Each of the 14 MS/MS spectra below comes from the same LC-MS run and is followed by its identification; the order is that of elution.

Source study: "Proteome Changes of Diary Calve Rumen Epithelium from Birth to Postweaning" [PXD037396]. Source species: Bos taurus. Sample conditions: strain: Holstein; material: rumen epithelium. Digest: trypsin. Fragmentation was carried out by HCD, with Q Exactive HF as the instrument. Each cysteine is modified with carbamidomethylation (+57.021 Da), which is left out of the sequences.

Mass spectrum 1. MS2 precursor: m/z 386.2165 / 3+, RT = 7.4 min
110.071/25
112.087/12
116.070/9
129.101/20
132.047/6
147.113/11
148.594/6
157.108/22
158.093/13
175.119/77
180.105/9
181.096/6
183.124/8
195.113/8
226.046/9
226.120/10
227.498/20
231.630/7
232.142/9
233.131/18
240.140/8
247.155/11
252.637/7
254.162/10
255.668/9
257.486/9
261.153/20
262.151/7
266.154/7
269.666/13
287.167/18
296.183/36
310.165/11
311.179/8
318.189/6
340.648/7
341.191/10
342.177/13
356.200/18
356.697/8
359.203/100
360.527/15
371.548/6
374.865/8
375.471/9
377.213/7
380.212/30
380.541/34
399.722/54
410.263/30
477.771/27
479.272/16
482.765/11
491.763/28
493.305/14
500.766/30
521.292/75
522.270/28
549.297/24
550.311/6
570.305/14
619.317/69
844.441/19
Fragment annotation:
175.12,y1 +R
262.15,y2 +S
359.20,y3 +P
180.11,y3 2+
522.27,y4 +Y
619.32,y5 +P
310.17,y5 2+
844.44,y7 +PQ
500.77,y8 2+ +R
157.11,b2 2+ +RR
410.26,b3 +P
269.67,b4 2+ +Q
318.19,b5 2+ +P
399.72,b6 2+ +Y
491.76,b8 2+ +PS
158.09,y1-NH3
341.19,y3-H2O
342.18,y3-NH3
296.18,b2-NH3
148.59,b2-NH3 2+
521.29,b4-NH3
261.15,b4-NH3 2+
482.77,b8-H2O 2+
380.21,precursor-H2O 3+
380.54,precursor-NH3 3+
226.12,int PQ
254.16,int RP
479.27,int RPQP
112.09,imm. R-NH3
Candidate: RRPQPYPSR
Assignment confidence: 0.99
Modifications: none
Matched intensity: 67%
Precursor neutral mass: 1155.628 Da
Order taken from the database: none

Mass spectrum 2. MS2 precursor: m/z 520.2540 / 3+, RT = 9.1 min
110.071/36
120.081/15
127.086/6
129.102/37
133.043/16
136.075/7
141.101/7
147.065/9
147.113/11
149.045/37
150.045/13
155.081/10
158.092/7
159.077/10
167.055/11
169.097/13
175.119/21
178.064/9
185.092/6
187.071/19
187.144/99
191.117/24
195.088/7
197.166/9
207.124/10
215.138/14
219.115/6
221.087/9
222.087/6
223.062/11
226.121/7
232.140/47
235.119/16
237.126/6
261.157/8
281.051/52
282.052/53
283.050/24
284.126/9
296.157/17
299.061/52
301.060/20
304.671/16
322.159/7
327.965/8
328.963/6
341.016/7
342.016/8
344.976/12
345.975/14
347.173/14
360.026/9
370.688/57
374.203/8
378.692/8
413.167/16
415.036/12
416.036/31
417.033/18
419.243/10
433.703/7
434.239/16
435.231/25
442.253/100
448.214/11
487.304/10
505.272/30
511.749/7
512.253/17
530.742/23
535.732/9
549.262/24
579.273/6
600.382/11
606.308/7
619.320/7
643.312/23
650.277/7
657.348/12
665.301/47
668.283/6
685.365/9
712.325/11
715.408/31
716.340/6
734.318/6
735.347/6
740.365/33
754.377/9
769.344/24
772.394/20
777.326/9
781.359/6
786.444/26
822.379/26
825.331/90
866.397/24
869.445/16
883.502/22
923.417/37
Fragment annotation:
175.12,y1 +R
232.14,y2 +G
448.21,y4 +TD
549.26,y5 +T
712.33,y6 +Y
769.34,y7 +G
866.40,y8 +P
433.70,y8 2+
923.42,y9 +G
530.74,y10 2+ +H
579.27,y11 2+ +P
158.09,y1-NH3
650.28,y12-H2O 2+
772.39,b7-H2O
110.07,imm. H
133.04,imm. C(cam)
136.08,imm. Y
Candidate: KICPHGPGYTTDGR
Assignment confidence: 0.99
Modifications: only the fixed ones
Matched intensity: 17%
Precursor neutral mass: 1557.740 Da
Order taken from the database: K1-C3, T11-D12

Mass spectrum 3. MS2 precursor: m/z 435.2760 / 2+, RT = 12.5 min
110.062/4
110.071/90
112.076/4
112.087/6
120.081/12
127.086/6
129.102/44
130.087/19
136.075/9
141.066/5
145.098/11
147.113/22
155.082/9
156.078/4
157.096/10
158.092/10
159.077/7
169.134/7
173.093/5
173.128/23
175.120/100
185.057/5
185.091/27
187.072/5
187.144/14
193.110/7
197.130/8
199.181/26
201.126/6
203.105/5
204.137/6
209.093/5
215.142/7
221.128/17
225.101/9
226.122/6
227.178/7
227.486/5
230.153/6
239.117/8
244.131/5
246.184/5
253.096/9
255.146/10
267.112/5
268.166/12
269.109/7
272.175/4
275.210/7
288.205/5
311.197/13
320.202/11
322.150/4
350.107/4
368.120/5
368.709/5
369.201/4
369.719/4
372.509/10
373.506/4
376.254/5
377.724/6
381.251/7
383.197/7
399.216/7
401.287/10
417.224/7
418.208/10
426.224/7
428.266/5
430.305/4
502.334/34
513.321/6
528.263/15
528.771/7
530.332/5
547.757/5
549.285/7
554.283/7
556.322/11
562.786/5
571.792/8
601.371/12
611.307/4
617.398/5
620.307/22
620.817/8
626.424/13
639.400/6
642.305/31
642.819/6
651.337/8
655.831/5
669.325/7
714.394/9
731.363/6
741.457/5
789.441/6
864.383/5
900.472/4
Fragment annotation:
147.11,y1 +K
246.18,y2 +V
430.31,y4 +AI
626.42,y6 +PV
741.46,y7 +D
244.13,b2 +KD
129.10,y1-H2O
130.09,y1-NH3
226.12,b2-H2O
Candidate: KDPVAIVK
Assignment confidence: 0.90
Modifications: none
Matched intensity: 12%
Precursor neutral mass: 868.537 Da
Order taken from the database: P3-V4, A5-I6

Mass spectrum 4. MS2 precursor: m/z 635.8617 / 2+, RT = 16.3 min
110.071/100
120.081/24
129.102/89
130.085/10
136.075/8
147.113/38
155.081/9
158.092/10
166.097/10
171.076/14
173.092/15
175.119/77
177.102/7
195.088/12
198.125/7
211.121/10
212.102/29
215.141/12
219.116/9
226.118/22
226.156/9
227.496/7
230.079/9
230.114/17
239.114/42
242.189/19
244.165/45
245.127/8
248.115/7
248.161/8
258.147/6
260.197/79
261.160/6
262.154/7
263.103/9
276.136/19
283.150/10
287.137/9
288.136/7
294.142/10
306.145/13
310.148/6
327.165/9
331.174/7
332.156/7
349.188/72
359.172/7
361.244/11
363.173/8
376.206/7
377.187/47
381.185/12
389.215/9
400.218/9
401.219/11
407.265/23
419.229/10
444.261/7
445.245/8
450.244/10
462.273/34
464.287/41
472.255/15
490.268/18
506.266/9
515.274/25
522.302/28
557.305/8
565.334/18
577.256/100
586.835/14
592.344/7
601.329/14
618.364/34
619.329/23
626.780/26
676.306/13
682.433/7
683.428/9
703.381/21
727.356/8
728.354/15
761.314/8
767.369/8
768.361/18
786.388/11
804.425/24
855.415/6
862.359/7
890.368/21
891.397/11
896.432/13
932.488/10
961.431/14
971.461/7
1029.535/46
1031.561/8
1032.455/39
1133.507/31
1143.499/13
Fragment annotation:
147.11,y1 +K
244.17,y2 +P
703.38,y6
804.43,y7 +T
932.49,y8 +Q
1029.54,y9 +P
515.27,y9 2+
242.19,b2 +IK
129.10,y1-H2O
130.09,y1-NH3
226.16,y2-H2O
506.27,y9-H2O 2+
120.08,imm. F
Candidate: IKPQTPNTFPK
Assignment confidence: 0.90
Modifications: none
Matched intensity: 19%
Precursor neutral mass: 1269.709 Da
Order taken from the database: I1-K2, P6-F9

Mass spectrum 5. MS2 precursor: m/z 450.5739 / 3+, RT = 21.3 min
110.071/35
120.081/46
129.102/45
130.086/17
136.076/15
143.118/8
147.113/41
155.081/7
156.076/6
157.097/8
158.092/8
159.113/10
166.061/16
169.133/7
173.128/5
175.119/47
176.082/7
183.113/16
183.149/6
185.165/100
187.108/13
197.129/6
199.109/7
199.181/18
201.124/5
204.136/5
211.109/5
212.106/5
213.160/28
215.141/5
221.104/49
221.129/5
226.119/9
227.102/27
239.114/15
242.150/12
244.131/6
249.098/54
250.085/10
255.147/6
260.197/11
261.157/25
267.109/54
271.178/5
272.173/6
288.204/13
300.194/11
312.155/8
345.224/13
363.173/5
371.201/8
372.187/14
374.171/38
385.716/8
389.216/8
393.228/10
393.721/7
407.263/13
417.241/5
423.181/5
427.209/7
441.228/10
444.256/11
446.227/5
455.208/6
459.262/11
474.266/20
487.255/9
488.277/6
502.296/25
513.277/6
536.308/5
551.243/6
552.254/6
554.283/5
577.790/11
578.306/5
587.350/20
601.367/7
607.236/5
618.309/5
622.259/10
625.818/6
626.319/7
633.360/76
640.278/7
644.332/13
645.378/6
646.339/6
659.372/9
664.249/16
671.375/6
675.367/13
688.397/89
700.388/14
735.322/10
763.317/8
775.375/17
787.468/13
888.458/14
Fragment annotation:
175.12,y1 +R
272.17,y2 +P
444.26,y4 +TA
646.34,y6 +AM
775.38,y7 +E
888.46,y8 +I
625.82,y12 2+
157.10,b2 +VG
158.09,y1-NH3
255.15,y2-NH3
129.10,a2
110.07,imm. H
626.32,y12 2+ M+1
Candidate: VGPAHIEAMTAPR
Assignment confidence: 0.90
Modifications: none
Matched intensity: 14%
Precursor neutral mass: 1348.700 Da
Order taken from the database: P3-H5, A8-M9, T10-A11
Probable co-eluting peptide: LVSVLQNK (2+, m/z 450.78): y1 147.11, b2 213.16, y2 261.16, b3 300.19, y3 389.22, y4 502.30, y5 601.37, y6 688.40, y7 787.47

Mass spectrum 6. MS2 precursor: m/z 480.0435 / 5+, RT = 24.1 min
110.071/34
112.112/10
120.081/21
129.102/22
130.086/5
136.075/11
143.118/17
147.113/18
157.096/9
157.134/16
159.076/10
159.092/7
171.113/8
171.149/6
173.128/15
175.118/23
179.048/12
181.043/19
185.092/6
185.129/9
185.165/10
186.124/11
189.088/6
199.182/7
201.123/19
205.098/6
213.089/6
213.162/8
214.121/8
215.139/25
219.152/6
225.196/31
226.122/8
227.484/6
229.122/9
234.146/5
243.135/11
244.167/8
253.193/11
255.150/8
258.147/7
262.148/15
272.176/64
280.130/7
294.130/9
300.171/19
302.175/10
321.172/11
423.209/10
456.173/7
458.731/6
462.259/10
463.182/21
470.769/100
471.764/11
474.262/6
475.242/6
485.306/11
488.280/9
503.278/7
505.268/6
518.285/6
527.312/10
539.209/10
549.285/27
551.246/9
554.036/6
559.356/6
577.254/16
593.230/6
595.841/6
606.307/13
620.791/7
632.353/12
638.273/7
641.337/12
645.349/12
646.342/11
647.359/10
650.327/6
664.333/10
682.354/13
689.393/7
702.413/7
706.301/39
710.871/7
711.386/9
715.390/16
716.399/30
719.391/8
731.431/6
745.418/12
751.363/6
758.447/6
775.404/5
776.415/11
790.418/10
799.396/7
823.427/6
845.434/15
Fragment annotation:
175.12,y1 +R
262.15,y2 +S
470.77,y9 2+
527.31,y10 2+ +I
595.84,y11 2+ +H
710.87,y13 2+ +DD
823.43,y15 2+ +PQ
549.29,y15 3+
185.09,b2 +SP
539.21,b5 +CGH
638.27,b6 +V
751.36,b7 +L
462.26,y9-NH3 2+
157.10,a2
456.17,int PQDD
593.23,int PQDDH
110.07,imm. H
Candidate: SPCGHVLPQDDHIPGTLRPGSR
Assignment confidence: 0.90
Modifications: only the fixed ones
Matched intensity: 23%
Precursor neutral mass: 2395.181 Da
Order taken from the database: S1-P2, C3-H5, P8-Q9, P14-G20

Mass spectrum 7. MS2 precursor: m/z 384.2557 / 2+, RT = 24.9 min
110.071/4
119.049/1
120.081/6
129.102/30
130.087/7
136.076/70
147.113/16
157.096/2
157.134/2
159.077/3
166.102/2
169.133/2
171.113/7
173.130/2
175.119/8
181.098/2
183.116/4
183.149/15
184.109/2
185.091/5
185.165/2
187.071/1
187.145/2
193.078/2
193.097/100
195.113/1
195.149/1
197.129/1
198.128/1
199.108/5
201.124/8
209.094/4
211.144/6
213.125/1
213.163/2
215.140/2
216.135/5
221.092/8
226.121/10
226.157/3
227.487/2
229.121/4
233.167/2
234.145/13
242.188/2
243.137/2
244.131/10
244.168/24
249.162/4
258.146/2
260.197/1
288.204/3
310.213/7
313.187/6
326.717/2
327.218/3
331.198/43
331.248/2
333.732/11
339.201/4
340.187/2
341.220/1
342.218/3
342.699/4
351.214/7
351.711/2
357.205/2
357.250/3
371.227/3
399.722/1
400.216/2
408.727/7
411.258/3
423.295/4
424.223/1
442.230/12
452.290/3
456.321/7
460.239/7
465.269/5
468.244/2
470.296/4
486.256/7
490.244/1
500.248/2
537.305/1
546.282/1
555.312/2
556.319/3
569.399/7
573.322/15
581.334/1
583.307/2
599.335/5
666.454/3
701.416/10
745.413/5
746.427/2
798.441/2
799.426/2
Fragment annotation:
147.11,y1 +K
244.17,y2 +P
357.25,y3 +L
456.32,y4 +V
569.40,y5 +I
666.45,y6 +P
333.73,y6 2+
199.11,b2 +TP
411.26,b4 +IV
129.10,y1-H2O
130.09,y1-NH3
226.16,y2-H2O
181.10,b2-H2O
171.11,a2
Candidate: TPIVLPK
Assignment confidence: 0.90
Modifications: none
Matched intensity: 19%
Precursor neutral mass: 766.497 Da
Order taken from the database: none

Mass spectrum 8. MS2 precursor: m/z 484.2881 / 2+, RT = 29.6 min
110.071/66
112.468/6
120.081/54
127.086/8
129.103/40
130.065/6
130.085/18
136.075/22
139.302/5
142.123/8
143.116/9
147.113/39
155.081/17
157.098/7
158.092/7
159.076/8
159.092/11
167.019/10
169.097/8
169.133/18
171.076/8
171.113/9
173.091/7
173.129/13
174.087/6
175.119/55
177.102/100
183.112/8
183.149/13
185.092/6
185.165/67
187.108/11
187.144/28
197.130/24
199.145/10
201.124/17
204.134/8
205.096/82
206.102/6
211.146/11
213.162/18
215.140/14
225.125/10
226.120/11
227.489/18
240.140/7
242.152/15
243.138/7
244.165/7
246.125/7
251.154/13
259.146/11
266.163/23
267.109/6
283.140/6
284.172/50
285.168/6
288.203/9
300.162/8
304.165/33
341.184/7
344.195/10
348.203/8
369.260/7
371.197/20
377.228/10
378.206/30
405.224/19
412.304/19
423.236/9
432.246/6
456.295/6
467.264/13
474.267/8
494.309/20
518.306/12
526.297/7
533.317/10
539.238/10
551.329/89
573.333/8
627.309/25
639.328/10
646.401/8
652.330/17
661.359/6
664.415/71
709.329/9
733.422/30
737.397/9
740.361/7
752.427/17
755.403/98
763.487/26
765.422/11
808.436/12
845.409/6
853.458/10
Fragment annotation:
147.11,y1 +K
284.17,y2 +H
494.31,y4 +PI
551.33,y5 +G
664.42,y6 +L
763.49,y7 +V
205.10,b2 +GF
304.17,b3 +V
474.27,b5 +LG
129.10,y1-H2O
130.09,y1-NH3
266.16,y2-H2O
177.10,a2
348.20,int PIH
405.22,int GPIH
110.07,imm. H
120.08,imm. F
206.10,b2 M+1
Candidate: GFVLGPIHK
Assignment confidence: 0.99
Modifications: none
Matched intensity: 41%
Precursor neutral mass: 966.562 Da
Order taken from the database: G1-F2, P6-I7

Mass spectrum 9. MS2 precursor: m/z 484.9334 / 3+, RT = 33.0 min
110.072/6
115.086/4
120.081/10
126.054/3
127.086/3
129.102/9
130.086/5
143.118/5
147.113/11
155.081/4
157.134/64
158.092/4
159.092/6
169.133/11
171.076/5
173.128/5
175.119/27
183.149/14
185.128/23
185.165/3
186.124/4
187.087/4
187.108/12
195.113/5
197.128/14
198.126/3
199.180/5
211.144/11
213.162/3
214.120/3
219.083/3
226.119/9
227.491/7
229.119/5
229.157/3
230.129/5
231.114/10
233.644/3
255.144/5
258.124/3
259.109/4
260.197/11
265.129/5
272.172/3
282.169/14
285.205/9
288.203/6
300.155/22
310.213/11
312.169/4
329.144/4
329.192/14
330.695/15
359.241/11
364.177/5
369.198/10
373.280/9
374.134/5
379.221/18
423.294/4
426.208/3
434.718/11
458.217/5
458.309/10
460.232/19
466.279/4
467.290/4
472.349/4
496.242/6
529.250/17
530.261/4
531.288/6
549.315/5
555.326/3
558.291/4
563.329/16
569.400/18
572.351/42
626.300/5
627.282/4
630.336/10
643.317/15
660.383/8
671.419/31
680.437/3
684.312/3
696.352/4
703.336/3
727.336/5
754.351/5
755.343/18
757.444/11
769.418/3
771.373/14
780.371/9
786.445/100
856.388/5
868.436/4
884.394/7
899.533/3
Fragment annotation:
147.11,y1 +K
260.20,y2 +L
373.28,y3 +L
472.35,y4 +V
569.40,y5 +P
285.21,y5 2+
258.12,b2 +AW
529.25,b4 +RD
265.13,b4 2+
626.30,b5 +P
755.34,b6 +E
884.39,b7 +E
129.10,y1-H2O
130.09,y1-NH3
680.44,y6-H2O
230.13,a2
856.39,a7
159.09,imm. W
Candidate: AWRDPEEPVLLK
Assignment confidence: 0.90
Modifications: none
Matched intensity: 15%
Precursor neutral mass: 1451.778 Da
Order taken from the database: A1-W2, R3-D4
Probable co-eluting peptide: ALDVNVALR (2+, m/z 485.79): y1 175.12, b2 185.13, y2 288.20, b3 300.16, y3 359.24, y4 458.31, y5 572.35, y6 671.42, y7 786.45, y8 899.53

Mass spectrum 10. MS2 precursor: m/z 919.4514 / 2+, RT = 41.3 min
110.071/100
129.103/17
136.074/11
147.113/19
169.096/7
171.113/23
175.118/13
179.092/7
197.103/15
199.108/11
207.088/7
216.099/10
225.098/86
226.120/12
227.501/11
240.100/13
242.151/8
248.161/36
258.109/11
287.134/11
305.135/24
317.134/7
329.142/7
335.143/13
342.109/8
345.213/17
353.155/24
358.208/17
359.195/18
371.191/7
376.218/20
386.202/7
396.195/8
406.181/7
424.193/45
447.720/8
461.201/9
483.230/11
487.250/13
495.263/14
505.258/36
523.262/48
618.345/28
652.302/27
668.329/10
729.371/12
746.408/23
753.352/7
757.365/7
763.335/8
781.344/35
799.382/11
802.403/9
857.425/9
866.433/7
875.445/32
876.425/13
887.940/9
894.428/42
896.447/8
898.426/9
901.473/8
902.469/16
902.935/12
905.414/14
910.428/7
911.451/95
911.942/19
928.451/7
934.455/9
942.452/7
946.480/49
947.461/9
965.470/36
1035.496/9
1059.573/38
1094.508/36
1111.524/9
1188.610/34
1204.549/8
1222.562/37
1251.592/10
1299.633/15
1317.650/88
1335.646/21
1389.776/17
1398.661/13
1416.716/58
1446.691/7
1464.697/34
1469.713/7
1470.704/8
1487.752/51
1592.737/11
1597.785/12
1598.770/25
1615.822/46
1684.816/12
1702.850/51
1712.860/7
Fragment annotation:
147.11,y1 +K
248.16,y2 +T
345.21,y3 +P
934.46,y8
1035.50,y9 +T
1251.59,y11 +DT
1398.66,y12 +F
171.11,b2 +GL
242.15,b3 +A
129.10,y1-H2O
Candidate: GLAPTFDTTFENAQPTK
Assignment confidence: 0.90
Modifications: none
Matched intensity: 8%
Precursor neutral mass: 1836.888 Da
Order taken from the database: G1-L2, P4-T5, D7-T8, F10-Q14

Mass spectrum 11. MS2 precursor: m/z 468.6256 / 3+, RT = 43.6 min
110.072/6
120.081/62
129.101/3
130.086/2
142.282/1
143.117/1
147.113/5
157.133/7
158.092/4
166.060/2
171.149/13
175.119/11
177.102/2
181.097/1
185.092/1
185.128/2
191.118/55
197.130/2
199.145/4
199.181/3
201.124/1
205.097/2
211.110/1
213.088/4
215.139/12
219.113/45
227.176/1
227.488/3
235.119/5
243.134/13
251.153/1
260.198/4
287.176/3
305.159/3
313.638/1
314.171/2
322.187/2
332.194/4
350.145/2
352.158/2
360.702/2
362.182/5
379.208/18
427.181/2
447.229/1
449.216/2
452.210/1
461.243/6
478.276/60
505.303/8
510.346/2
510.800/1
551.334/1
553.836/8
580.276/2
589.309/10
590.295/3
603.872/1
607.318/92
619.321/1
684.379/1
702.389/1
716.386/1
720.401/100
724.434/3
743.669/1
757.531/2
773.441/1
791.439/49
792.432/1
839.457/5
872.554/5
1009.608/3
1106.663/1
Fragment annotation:
147.11,y1 +K
260.20,y2 +L
757.53,y7
872.55,y8 +D
1009.61,y9 +H
505.30,y9 2+
1106.66,y10 +P
553.84,y10 2+
199.15,b2 +VV
129.10,y1-H2O
130.09,y1-NH3
171.15,a2
110.07,imm. H
Candidate: VVVPHDVALTILK
Assignment confidence: 0.90
Modifications: none
Matched intensity: 9%
Precursor neutral mass: 1402.855 Da
Order taken from the database: V7-I11

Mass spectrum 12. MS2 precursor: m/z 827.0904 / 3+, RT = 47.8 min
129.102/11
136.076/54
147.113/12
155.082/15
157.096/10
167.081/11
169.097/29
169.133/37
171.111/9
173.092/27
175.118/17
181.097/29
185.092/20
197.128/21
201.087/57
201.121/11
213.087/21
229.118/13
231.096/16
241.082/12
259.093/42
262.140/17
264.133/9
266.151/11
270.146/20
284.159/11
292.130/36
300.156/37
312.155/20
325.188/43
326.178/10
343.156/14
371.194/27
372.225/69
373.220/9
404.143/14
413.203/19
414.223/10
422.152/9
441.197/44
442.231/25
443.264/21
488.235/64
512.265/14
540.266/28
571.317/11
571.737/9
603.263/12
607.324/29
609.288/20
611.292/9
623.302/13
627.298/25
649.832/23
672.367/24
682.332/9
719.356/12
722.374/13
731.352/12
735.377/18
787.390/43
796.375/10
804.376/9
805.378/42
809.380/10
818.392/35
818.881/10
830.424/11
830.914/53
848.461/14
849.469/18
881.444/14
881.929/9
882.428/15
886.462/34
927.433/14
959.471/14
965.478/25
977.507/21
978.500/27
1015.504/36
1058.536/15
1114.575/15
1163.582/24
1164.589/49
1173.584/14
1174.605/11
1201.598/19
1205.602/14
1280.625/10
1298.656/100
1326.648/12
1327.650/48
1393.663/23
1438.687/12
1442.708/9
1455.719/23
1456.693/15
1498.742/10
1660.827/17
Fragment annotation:
147.11,y1 +K
372.23,y4 +PGA
443.26,y5 +A
571.32,y6 +Q
672.37,y7 +T
787.39,y8 +D
886.46,y9 +V
1015.50,y10 +E
1114.58,y11 +V
1201.60,y12 +S
1298.66,y13 +P
649.83,y13 2+
201.09,b2 +AE
300.16,b3 +V
371.19,b4 +A
442.23,b5 +A
882.43,b9
129.10,y1-H2O
201.12,y2-NH3
735.38,b8-H2O
1163.58,b12-H2O
173.09,a2
266.15,int PSV-H2O
284.16,int PSV
312.16,int PDV
413.20,int PSVE
441.20,int PDVE
540.27,int PDVEV
627.30,int PDVEVS
Candidate: AEVAAPDVEVSLPSVEVDTQAPGAK
Assignment confidence: 0.99
Modifications: none
Matched intensity: 37%
Precursor neutral mass: 2478.249 Da
Order taken from the database: A1-E2, P6-E9, V10-L12, P22-A24
Probable co-eluting peptide: EEYQPATPGLGMFVEVKDPEDK (3+, m/z 827.06): b2 259.09, y2 262.14, b3 422.15, y4 488.24, y5 603.26, y6 731.35, y7 830.42, y8 959.47, y9 1058.54, y10 1205.60, y12 1393.66, y15 1660.83

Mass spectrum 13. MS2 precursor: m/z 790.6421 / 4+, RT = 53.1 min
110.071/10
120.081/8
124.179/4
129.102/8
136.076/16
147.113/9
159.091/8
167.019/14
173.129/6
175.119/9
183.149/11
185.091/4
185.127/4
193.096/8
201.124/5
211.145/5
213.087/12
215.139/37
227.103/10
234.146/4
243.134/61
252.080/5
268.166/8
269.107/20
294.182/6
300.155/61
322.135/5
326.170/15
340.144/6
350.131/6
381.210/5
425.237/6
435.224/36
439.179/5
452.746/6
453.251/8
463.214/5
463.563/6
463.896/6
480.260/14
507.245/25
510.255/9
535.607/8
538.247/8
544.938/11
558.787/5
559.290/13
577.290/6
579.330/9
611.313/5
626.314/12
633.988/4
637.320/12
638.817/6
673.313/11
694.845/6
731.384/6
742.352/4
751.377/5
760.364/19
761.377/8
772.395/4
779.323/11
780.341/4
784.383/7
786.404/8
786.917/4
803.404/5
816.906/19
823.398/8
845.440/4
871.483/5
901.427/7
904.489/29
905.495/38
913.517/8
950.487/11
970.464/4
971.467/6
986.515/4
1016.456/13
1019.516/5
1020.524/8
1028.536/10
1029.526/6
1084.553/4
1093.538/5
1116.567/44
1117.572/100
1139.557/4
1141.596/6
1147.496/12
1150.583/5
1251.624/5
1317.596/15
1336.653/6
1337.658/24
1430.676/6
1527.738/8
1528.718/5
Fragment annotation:
147.11,y1 +K
234.15,y2 +S
381.21,y3 +F
510.26,y4 +E
786.40,y6 +IY
901.43,y7 +D
1016.46,y8 +D
1147.50,y9 +M
1317.60,y11 +GL
1430.68,y12 +L
1527.74,y13 +P
269.11,b2 +MH
340.14,b3 +A
673.31,b6 +AYV
638.82,b12 2+
760.36,b14 2+ +QD
507.25,b14 3+
816.91,b15 2+ +L
544.94,b15 3+
577.29,b16 3+ +P
950.49,b18 2+ +LG
633.99,b18 3+
129.10,y1-H2O
322.14,b3-H2O
268.17,int PLG
326.17,int DLP
110.07,imm. H
120.08,imm. F
136.08,imm. Y
Candidate: MHAAYVRPGGVHQDLPLGLMDDIYEFSK
Assignment confidence: 0.99
Modifications: none
Matched intensity: 26%
Precursor neutral mass: 3158.539 Da
Order taken from the database: M1-H2, A4-V6, R7-H12, Q13-D14, I23-Y24

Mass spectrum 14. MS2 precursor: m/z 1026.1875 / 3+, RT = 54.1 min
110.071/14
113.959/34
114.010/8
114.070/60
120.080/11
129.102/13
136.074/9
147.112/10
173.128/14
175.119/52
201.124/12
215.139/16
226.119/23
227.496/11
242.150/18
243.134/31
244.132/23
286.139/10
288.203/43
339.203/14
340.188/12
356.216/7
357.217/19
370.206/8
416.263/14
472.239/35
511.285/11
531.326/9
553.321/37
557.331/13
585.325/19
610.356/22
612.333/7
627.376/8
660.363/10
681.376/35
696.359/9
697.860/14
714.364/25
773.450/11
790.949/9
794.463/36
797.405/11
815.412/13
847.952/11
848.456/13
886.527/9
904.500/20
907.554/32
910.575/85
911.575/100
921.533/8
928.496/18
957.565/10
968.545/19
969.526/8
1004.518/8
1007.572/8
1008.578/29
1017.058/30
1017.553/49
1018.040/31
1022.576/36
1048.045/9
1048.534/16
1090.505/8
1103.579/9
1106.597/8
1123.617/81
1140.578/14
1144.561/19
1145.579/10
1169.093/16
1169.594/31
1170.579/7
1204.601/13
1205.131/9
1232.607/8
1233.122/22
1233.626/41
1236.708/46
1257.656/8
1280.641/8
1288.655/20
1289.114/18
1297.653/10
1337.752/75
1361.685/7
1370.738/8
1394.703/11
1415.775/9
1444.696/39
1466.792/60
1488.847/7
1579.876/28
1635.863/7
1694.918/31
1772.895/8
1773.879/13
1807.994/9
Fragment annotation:
175.12,y1 +R
531.33,y5
660.36,y6 +E
773.45,y7 +L
886.53,y8 +L
957.57,y9 +A
1415.78,y13
1048.05,y22 2+
1140.58,y24 2+ +GQ
1169.09,y25 2+ +G
1204.60,y26 2+ +A
1233.12,y27 2+ +G
243.13,b2 +LE
356.22,b3 +L
612.33,b5 +QQ
797.41,b8 +GAG
1103.58,y23-NH3 2+
1288.66,y28-NH3 2+
215.14,a2
110.07,imm. H
1169.59,y25 2+ M+1
1233.63,y27 2+ M+1
Candidate: LELQQGAGGQGGGGGGLSHEDTLALLEGLVSR
Assignment confidence: 0.90
Modifications: none
Matched intensity: 18%
Precursor neutral mass: 3075.541 Da
Order taken from the database: L1-E2, G9-Q10, G11-H19, E20-L23, G28-S31